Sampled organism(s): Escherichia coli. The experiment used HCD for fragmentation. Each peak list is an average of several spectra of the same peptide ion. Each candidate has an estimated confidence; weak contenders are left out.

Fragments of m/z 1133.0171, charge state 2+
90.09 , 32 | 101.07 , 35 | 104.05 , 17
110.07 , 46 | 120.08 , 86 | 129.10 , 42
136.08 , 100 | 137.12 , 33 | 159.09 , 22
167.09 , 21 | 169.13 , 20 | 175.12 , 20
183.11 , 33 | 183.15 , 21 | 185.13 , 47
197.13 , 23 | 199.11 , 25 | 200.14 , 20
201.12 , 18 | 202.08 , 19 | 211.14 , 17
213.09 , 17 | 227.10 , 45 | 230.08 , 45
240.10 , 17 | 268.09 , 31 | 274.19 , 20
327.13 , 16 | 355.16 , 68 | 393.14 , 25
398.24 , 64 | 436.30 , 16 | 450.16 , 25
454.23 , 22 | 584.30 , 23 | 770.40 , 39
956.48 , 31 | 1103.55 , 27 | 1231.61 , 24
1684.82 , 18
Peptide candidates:
- NDYGMPEQVQFWSVADNVR[Label:13C(6)15N(4)]	0.99
Formula: C93[13C]6H143N23[15N]4O32S
Bonds covered: 11 of 18
Protein: USG-1 protein (usg, P08390)
Organism: Escherichia coli
Order taken from the database: N1-D2, P6-V9, S13-V14, A15-D16, N17-V18
Fragment annotation:
185.13 y1 +R[Label:13C(6)15N(4)]
398.24 y3 +NV
584.30 y5 +AD
770.40 y7 +SV
956.48 y8 +W
1103.55 y9 +F
1231.61 y10 +Q
1684.82 y14
230.08 b2 +ND
393.14 b3 +Y
450.16 b4 +G
202.08 a2
199.11 int(PE-CO)
227.10 int(PE)
355.16 int(PEQ)
454.23 int(PEQV)
101.07 imm(Q)
104.05 imm(M)
120.08 imm(F)
136.08 imm(Y)
159.09 imm(W)